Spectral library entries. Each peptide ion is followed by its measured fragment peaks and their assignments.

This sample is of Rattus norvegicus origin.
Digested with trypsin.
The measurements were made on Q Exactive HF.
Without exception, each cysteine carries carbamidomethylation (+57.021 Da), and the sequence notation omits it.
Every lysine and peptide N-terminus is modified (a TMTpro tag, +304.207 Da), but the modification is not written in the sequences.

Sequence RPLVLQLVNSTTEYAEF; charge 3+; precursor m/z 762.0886
BEGIN PEAKS
120.081 | 21 [immonium F];
136.076 | 84 [immonium Y];
166.086 | 18 [y(1)];
167.081 | 4;
173.092 | 11 [internal AE-CO];
185.092 | 5;
201.087 | 15 [internal AE];
202.082 | 4 [internal NS];
207.113 | 8 [internal YA-CO];
213.087 | 4 [internal TE-H2O];
231.098 | 7 [internal TE];
231.113 | 13;
235.108 | 8 [internal YA];
254.114 | 5;
277.118 | 36 [y(2)-H2O];
295.128 | 4 [y(2)];
364.150 | 5 [internal EYA];
451.320 | 5;
461.316 | 4 [b(1)];
763.974 | 11;
770.522 | 4 [b(4)];
883.604 | 7 [b(5)];
1011.663 | 41 [b(6)];
1096.753 | 15 [a(7)];
1124.747 | 74 [b(7)];
1146.672 | 6;
1195.822 | 13 [a(8)];
1223.816 | 100 [b(8)];
1240.842 | 4;
1309.863 | 4 [a(9)];
1337.859 | 90 [b(9)];
1363.172 | 4;
1396.895 | 10 [a(10)];
1406.879 | 29 [b(10)-H2O];
1424.891 | 62 [b(10)];
1445.817 | 6;
1463.900 | 7;
1480.916 | 9;
1489.914 | 18;
1497.943 | 12;
1507.927 | 51 [b(11)-H2O];
1547.928 | 4;
1555.929 | 4;
1564.951 | 12;
1572.946 | 4;
1573.943 | 11;
1582.960 | 10;
1590.963 | 40;
1595.895 | 5;
1598.898 | 5;
1598.991 | 5 [a(12)];
1608.975 | 90 [b(12)-H2O];
1626.986 | 26 [b(12)];
1692.011 | 4;
1710.017 | 4;
1712.003 | 10;
1720.004 | 7;
1728.034 | 15 [a(13)];
1738.016 | 49 [b(13)-H2O];
1756.028 | 82 [b(13)];
1891.098 | 4 [a(14)];
1919.092 | 6 [b(14)];
2884.469 | 4;
2887.478 | 4
END PEAKS
Chance of being right: 0.99

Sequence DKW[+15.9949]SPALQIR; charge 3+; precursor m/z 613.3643
BEGIN PEAKS
110.071 | 15;
112.087 | 5 [immonium R-NH3];
120.081 | 6;
158.092 | 5 [y(1)-NH3];
175.119 | 22 [y(1)];
230.170 | 11;
232.177 | 4;
233.180 | 7;
305.215 | 11 [cleaved tag];
323.225 | 16;
348.257 | 4;
388.288 | 5;
420.241 | 11 [b(1)];
430.241 | 5;
440.283 | 5;
451.320 | 10;
548.373 | 6;
550.229 | 3;
583.305 | 17;
641.336 | 4;
680.359 | 11;
692.413 | 4;
697.436 | 16 [y(6)];
756.365 | 4;
784.469 | 10 [y(7)];
852.544 | 7 [b(2)];
885.406 | 5;
968.531 | 25 [y(8)-H2O];
986.541 | 10 [y(8)];
1065.500 | 7;
1066.041 | 4;
1068.505 | 9;
1069.048 | 6;
1141.650 | 7 [b(4)];
1162.494 | 3;
1226.633 | 8;
1258.710 | 10;
1262.723 | 17;
1281.745 | 3 [a(6)];
1309.740 | 13 [b(6)];
1346.694 | 4;
1417.736 | 4;
1418.845 | 12 [y(9)];
1422.825 | 7 [b(7)];
1445.777 | 4;
1452.794 | 8;
1488.788 | 5;
1499.785 | 13;
1507.812 | 17;
1517.806 | 54;
1524.832 | 66;
1533.875 | 5;
1546.805 | 9;
1550.885 | 5 [b(8)];
1552.828 | 13;
1605.906 | 5;
1608.918 | 5;
1659.934 | 9;
1663.943 | 14;
1677.950 | 55;
1681.960 | 100;
1820.070 | 5;
1839.083 | 39;
2293.214 | 10
END PEAKS
Chance of being right: 0.90